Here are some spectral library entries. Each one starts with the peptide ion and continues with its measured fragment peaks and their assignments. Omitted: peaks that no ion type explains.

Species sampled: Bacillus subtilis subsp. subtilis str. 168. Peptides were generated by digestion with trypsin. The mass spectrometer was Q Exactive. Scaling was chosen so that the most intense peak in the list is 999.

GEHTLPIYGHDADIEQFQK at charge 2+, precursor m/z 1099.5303
#1 101.072/24 = imm(Q)
#2 110.072/163 = imm(H)
#3 129.103/27 = y_1-H2O
#4 147.114/31 = y_1
#5 221.103/55 = HT-H2O internal
#6 239.115/111 = HT internal
#7 257.162/43 = y_2-H2O
#8 258.146/75 = y_2-NH3
#9 275.172/59 = y_2
#10 276.134/39 = QF internal
#11 296.133/26 = a_3
#12 306.120/126 = b_3-H2O
#13 324.131/250 = b_3
#14 352.198/36 = HTL internal
#15 381.154/96 = GHDA internal
#16 397.181/35 = a_4
#17 407.168/439 = b_4-H2O
#18 422.240/96 = y_3
#19 425.179/675 = b_4
#20 510.267/139 = a_5
#21 520.253/549 = b_5-H2O
#22 533.267/29 = y_4-NH3
#23 538.263/371 = b_5
#24 550.298/58 = y_4
#25 679.343/55 = y_5
#26 683.319/28 = PIYGHD internal
#27 748.398/42 = b_7
#28 792.424/89 = y_6
#29 830.906/43 = y_14(2+)
#30 831.401/57 = y_14(2+)+i
#31 907.457/54 = y_7
#32 911.455/34 = b_8
#33 953.451/29 = b_17-H2O(2+)
#34 978.490/70 = y_8
#35 1093.516/80 = y_9
#36 1230.584/47 = y_10
#37 1287.587/157 = y_11
#38 1406.623/54 = b_13
#39 1450.659/127 = y_12
#40 1642.781/125 = y_14-H2O
#41 1660.796/999 = y_14
#42 1773.868/50 = y_15
Certainty: confident

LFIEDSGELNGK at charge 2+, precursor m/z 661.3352
#1 120.081/610 = imm(F)
#2 129.103/68 = y_1-H2O
#3 130.087/34 = y_1-NH3
#4 147.113/44 = y_1
#5 204.135/62 = y_2
#6 215.140/112 = IE-CO internal
#7 233.165/999 = a_2
#8 243.135/102 = IE internal
#9 261.160/775 = b_2
#10 301.150/47 = y_3-NH3
#11 318.178/146 = y_3
#12 358.161/44 = IED internal
#13 374.244/19 = b_3
#14 389.131/19 = EDSG internal
#15 414.239/21 = y_4-NH3
#16 431.262/108 = y_4
#17 617.324/56 = y_6
#18 704.354/138 = y_7
#19 819.378/234 = y_8
#20 930.414/24 = y_9-H2O
#21 931.397/25 = y_9-NH3
#22 948.431/318 = y_9
#23 1061.512/318 = y_10
Certainty: confident

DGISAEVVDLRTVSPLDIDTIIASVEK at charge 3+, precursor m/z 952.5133
#1 129.102/140 = y_1-H2O
#2 131.081/156 = SA-CO internal
#3 147.113/229 = y_1
#4 157.098/76 = SP-CO internal
#5 159.076/316 = SA internal
#6 173.056/295 = b_2
#7 183.113/97 = IS-H2O internal
#8 183.149/112 = PL-CO internal
#9 185.092/121 = SP internal
#10 201.123/234 = IS internal
#11 211.144/117 = PL internal
#12 229.118/120 = EV internal
#13 258.145/999 = a_3
#14 268.130/97 = b_3-H2O
#15 276.155/320 = y_2
#16 286.140/808 = b_3
#17 288.119/356 = SAE internal
#18 326.171/344 = PLD internal
#19 355.161/313 = b_4-H2O
#20 373.171/309 = b_4
#21 375.223/177 = y_3
#22 387.185/255 = SAEV internal
#23 413.201/134 = SPLD internal
#24 426.197/380 = b_5-H2O
#25 439.253/92 = PLDI internal
#26 444.205/92 = b_5
#27 462.257/624 = y_4
#28 533.292/536 = y_5
#29 554.283/131 = PLDID internal
#30 573.252/204 = b_6
#31 646.376/320 = y_6
#32 672.319/90 = b_7
#33 759.455/77 = y_7
#34 860.503/408 = y_8
#35 975.531/450 = y_9
#36 1088.614/175 = y_10
#37 1142.140/103 = y_21(2+)
#38 1203.639/354 = y_11
#39 1285.692/205 = y_24(2+)
#40 1355.706/151 = b_13
#41 1413.780/201 = y_13
#42 1442.736/292 = b_14
#43 1500.790/224 = y_14
#44 2085.138/144 = y_19
#45 2184.205/167 = y_20
Certainty: confident